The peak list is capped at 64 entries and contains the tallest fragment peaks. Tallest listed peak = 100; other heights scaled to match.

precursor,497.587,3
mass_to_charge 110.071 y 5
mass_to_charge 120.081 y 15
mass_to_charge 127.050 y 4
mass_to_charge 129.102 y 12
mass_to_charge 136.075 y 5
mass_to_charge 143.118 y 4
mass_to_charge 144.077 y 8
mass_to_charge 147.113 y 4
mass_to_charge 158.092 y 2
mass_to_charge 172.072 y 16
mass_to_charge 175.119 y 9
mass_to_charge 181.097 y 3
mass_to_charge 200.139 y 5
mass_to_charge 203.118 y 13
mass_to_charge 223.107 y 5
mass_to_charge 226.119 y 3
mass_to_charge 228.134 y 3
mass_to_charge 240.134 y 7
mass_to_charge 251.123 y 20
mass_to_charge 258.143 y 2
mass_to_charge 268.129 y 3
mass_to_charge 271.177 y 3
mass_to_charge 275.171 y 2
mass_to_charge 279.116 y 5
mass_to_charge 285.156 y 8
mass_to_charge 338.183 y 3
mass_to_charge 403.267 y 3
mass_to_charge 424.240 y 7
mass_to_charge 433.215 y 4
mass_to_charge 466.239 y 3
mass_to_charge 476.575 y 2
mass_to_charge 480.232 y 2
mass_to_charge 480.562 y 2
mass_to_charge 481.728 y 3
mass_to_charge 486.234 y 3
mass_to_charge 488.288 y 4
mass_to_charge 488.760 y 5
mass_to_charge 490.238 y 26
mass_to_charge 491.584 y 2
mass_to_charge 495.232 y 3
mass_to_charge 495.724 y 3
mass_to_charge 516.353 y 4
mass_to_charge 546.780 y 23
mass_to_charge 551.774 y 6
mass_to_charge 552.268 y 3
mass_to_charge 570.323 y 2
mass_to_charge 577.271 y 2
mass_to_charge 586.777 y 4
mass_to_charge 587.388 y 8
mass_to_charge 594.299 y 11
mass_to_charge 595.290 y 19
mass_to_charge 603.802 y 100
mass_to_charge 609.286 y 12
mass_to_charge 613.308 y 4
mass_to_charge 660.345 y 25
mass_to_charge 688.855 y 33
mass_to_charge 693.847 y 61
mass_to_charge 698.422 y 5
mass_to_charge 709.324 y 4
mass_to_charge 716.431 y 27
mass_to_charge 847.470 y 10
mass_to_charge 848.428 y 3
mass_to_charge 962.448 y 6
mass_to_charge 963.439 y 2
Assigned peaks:
175.119 y1+
338.183 y2+
466.239 y3+
594.299 y4+
709.324 y5+
433.215 y6++
490.238 y7++
546.780 y8++
603.802 y9++
660.345 y10++
688.855 y11++
172.072 b2+
285.156 b3+
158.092 y1-NH3+
577.271 y4-NH3+
962.448 y7-NH3+
481.728 y7-NH3++
595.290 y9-NH3++
268.129 b3-NH3+
144.077 a2+
491.584 precursor-H2O+++
200.139 LN-CO internal
228.134 LN internal
136.075 imm. Y
Shortlist:
#1 NGLNINRDQQYR, probability 0.99
Mods: none
Chemical formula: C61H99N23O21
Calculated monoisotopic mass: 1489.7386 Da
Matched intensity: 53%
Bonds covered: 11 of 11
Organism: Akkermansia muciniphila
Order taken from the database: none
Apparently also in the isolation window: FMEALKQK/2 at m/z 497.77, with y1+ 147.113, y2+ 275.171, b2+ 279.116, y3+ 403.267, y4+ 516.353, y5+ 587.388, y6+ 716.431, y7+ 847.470, b7+ 848.428

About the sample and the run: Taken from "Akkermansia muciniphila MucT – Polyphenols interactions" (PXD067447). The biological material was derived from Akkermansia muciniphila ATCC BAA-835. Experimental condition: strain: MucT (ATCC BAA-835); material: cells; medium: basal medium; treatment: vehicle control; time: 21 h. The protease here was trypsin. Instrument used: Orbitrap Exploris 480. Fragmentation used: HCD.